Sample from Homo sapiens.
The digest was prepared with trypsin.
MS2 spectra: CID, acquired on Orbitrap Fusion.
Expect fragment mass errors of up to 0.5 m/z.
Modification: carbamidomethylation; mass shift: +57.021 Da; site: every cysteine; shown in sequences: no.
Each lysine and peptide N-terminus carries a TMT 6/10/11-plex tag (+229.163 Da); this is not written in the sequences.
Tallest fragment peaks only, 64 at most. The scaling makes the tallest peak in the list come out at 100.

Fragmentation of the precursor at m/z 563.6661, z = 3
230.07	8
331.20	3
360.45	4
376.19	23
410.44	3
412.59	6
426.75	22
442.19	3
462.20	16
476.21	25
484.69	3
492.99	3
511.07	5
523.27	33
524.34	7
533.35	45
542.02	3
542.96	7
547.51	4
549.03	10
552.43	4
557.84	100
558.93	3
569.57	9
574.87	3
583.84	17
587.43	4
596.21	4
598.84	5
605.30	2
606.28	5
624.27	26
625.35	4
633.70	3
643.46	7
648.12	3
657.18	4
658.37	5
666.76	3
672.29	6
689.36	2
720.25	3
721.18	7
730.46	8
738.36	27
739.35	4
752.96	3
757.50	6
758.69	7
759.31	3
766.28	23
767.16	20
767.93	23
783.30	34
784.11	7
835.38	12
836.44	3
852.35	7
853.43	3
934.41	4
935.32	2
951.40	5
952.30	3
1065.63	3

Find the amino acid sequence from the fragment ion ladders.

With m/z 563.6661 and charge 3+, the precursor has a neutral mass of 1687.976 Da.

Stepping through the y ions from the C-terminus, beginning from water plus a proton (19.018):
y1 376.19: +357.17 = K(+229.16)
y2 523.27: +147.08 = F
y3 624.27: +101.00 = T
y4 738.36: +114.09 = N
What is left from the last y ion to MH+: 950.62 = a gap, not read here

b ions in order from the N-terminus, measured from a proton (1.007):
b 689.36: +688.35 = a gap, not read here
b 852.35: +162.99 = Y
b 951.40: +99.05 = V
b 1065.63: +114.23 = N
Final b -> MH+ less water: 605.34 = a gap, not read here

These singly charged ions give only part of the sequence: [688.35 Da]YVNTFK.

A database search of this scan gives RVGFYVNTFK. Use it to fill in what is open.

688.35 Da is [TMT6plex]-RVGF, whose residues add up to 688.422.
Calculated mass 1687.982 Da; observed 1687.976 Da.

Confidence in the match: 0.99
Fragment assignments: {"376.19": "y1", "523.27": "y2", "624.27": "y3", "738.36": "y4", "689.36": "b4", "852.35": "b5", "426.75": "b5++", "951.40": "b6", "476.21": "b6++", "1065.63": "b7", "533.35": "b7++", "583.84": "b8++", "606.28": "y3-H2O", "672.29": "b4-NH3", "835.38": "b5-NH3", "557.84": "prec-H2O+++", "625.35": "y3 iso1", "739.35": "y4 iso1", "836.44": "b5-NH3 iso1", "853.43": "b5 iso1", "952.30": "b6 iso1"}